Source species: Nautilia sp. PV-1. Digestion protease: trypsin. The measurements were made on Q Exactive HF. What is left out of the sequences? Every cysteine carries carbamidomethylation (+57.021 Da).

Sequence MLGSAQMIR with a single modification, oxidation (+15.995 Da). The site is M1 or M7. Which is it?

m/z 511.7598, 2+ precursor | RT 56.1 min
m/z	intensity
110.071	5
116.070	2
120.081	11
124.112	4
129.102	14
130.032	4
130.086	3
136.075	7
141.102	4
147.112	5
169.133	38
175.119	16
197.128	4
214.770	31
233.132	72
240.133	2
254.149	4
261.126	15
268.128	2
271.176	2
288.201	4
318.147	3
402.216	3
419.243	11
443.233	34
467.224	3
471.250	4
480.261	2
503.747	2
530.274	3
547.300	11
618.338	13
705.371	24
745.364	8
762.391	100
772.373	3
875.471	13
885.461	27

There is a fit between b2 at 261.126, y6 at 705.371 and y7 at 762.391 and M1, and none between b2 at 261.126, y6 at 705.371 and y7 at 762.391 and M7. It sits on M1: M[Oxidation]LGSAQMIR.

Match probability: 99%
Peak annotations:
y1	175.12
y2	288.20
y3	419.24
y4	547.30
y5	618.34
y6	705.37
y7	762.39
y8	875.47
b2	261.13
b3	318.15
y2-NH3	271.18
y3-NH3	402.22
y4-NH3	530.27
y7-NH3	745.36
b2-CH4SO	197.13
b3-CH4SO	254.15
a2	233.13